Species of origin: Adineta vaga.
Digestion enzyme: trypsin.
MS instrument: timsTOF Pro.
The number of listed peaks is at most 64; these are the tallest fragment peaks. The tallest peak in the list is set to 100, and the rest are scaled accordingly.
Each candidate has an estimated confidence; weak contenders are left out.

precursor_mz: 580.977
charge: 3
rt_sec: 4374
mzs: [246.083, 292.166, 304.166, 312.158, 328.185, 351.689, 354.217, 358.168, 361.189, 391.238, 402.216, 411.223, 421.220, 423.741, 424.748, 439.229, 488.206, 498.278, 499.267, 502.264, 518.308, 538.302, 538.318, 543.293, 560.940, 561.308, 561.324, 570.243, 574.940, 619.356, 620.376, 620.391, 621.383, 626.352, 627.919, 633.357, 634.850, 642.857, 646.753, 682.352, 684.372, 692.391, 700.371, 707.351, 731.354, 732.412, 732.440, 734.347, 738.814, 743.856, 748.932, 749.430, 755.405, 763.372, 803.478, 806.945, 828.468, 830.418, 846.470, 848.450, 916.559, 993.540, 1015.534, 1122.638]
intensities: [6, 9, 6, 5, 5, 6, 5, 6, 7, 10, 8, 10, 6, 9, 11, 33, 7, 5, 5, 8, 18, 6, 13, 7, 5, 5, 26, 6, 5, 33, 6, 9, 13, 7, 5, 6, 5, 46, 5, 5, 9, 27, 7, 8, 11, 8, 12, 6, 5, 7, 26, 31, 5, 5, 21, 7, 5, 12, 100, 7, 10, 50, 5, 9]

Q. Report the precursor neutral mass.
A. Multiplying (m/z − 1.00728) by 3 gives a neutral mass of 1739.909 Da.

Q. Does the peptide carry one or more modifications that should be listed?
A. No modification to report.

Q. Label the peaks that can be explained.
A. {"620.376": "y5", "749.430": "y6", "846.470": "y7", "423.741": "y7²⁺", "993.540": "y8", "561.324": "y9²⁺", "642.857": "y10²⁺", "692.391": "y11²⁺", "748.932": "y12²⁺", "358.168": "b3", "828.468": "y7-H2O", "731.354": "b6-NH3", "439.229": "b7-H2O²⁺", "292.166": "int(YK)", "361.189": "int(NFV)", "391.238": "int(VYK)", "502.264": "int(KFPE)", "538.302": "int(VYKF)", "700.371": "int(PENFVL)"}

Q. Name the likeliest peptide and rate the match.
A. EDLVYKFPENFVLK (confidence 0.99)

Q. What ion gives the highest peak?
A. That peak, m/z 846.470, is y7: the last 7 residues (PENFVLK), charge 1+.

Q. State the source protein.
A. Uncharacterized protein (EDS130_LOCUS13029, A0A814DZV9, Adineta ricciae), residues 278 to 291.

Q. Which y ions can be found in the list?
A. y5, y6, y7, y8, y9, y10, y11 and y12.

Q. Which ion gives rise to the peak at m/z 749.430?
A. m/z 749.430: y6, the last 6 residues (ENFVLK), charge 1+.